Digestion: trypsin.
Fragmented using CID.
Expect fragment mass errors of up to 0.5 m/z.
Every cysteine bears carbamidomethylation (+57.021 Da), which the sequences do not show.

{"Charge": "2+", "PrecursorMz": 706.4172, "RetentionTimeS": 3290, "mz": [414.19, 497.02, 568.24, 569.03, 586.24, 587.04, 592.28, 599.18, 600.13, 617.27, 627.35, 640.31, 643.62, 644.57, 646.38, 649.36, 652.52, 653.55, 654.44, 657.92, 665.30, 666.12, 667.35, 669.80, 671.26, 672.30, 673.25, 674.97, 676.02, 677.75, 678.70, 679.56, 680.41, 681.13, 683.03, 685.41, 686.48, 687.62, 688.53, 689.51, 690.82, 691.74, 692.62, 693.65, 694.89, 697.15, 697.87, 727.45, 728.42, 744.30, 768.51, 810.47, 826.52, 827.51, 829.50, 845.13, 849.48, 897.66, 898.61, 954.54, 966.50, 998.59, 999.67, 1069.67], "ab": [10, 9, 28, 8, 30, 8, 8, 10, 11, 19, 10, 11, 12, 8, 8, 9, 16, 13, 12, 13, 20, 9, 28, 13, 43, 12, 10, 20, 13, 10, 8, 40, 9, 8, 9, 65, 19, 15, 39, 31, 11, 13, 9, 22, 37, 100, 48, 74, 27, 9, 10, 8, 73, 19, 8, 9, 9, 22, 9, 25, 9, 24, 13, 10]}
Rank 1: SALAATAVPAIVTAR
Match probability: 0.99
Calculated mass: 1410.8195 Da
Explained intensity: 43%
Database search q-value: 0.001
Specificity: one end was not made by the enzyme
Order not fixed by the main ion series: S1-A2, L3-A4, P9-I11, V12-R15
Matched peaks:
y7	727.45
y8	826.52
y9	897.66
y10	998.59
y11	1069.67
y13(2+)	627.35
b5	414.19
b7	586.24
b8	685.41
b11	966.50
b8-H2O	667.35
p-H2O(2+)	697.15
b8 13C	686.48
y7 13C	728.42
y8 13C	827.51
y9 13C	898.61
y10 13C	999.67